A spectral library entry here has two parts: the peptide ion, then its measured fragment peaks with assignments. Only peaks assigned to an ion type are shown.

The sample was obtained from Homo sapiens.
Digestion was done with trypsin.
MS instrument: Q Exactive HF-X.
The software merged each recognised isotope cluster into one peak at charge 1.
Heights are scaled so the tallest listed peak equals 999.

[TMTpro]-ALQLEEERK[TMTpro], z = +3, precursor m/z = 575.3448
304.214/217 [y2 2+] 305.214/744 [tag ion] 348.256/223 [a1] 376.252/795 [b1] 451.320/557 [y1] 489.336/652 [b2] 617.394/791 [b3] 730.478/278 [b4]
736.464/471 [y3] 859.520/307 [b5] 1107.636/234 [y6] 1235.693/241 [y7] 1348.777/350 [y8] 1724.023/999 [p]
Posterior probability: 99%